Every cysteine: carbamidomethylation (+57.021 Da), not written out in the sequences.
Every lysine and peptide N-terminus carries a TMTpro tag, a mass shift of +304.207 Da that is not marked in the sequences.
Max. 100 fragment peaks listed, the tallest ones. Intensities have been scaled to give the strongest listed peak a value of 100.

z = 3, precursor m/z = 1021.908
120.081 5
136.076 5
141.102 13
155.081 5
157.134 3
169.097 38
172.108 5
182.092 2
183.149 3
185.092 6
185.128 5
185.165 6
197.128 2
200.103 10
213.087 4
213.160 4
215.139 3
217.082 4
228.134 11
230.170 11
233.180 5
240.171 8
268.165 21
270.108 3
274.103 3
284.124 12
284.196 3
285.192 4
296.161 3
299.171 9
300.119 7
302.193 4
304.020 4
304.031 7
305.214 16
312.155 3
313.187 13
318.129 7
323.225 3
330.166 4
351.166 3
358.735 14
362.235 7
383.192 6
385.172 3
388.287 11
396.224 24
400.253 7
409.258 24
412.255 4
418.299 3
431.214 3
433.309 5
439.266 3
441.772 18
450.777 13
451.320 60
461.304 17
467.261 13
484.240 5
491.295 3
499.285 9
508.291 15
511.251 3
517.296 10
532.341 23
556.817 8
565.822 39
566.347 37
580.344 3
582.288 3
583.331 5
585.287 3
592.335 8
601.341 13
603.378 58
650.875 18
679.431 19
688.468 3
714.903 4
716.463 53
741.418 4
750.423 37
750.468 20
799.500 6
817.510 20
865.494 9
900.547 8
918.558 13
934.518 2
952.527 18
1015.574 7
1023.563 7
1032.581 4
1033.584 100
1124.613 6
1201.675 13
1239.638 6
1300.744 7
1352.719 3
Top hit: GVAALTTDPAVQAIVLDTASDALDK
Probability: 0.99
Not ruled out: n/a
Modifications: only the fixed ones
Formula: C122[13C]14H229N29[15N]4O45
Backbone bonds with an ion: 20 of 24
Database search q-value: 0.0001
Annotation: 141.102 -> internal PA-CO, 157.134 -> internal AL-CO, 169.097 -> internal PA, 172.108 -> internal QA-CO, 185.092 -> internal DP-CO, 185.128 -> internal AL, 185.165 -> internal IV-CO, 197.128 -> internal LT-H2O, 200.103 -> internal QA, 213.087 -> internal DP, 213.160 -> internal IV, 215.139 -> internal LT, 217.082 -> internal TD, 228.134 -> internal VQ, 268.165 -> internal PAV, 274.103 -> internal ASD, 284.124 -> internal DPA, 284.196 -> internal AIV, 299.171 -> internal AVQ, 300.119 -> internal TTD-H2O, 305.214 -> whole tag, 312.155 -> internal LDT-H2O, 313.187 -> internal QAI, 318.129 -> internal TTD, 330.166 -> internal LDT, 362.235 -> b1, 383.192 -> internal DPAV, 385.172 -> internal TDPA, 396.224 -> internal PAVQ, 412.255 -> internal VQAI, 431.214 -> internal LTTD, 433.309 -> a2, 451.320 -> y1, 461.304 -> b2, 467.261 -> internal PAVQA, 532.341 -> b3, 566.347 -> y2, 580.344 -> internal PAVQAI, 603.378 -> b4, 679.431 -> y3, 688.468 -> a5, 716.463 -> b5, 750.468 -> y4, 799.500 -> b6-H2O, 817.510 -> b6, 865.494 -> y5, 900.547 -> b7-H2O, 918.558 -> b7, 934.518 -> y6-H2O, 952.527 -> y6, 1015.574 -> b8-H2O, 1023.563 -> y7, 1033.584 -> b8, 1124.613 -> y8, 1201.675 -> b10, 1239.638 -> y9, 1300.744 -> b11, 1352.719 -> y10

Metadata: Organism of origin: Rattus norvegicus. The sample: strain: Wistar (RjHan:WI), male; material: liver; fraction: 2. Digestion: trypsin. Setup: Q Exactive HF, HCD.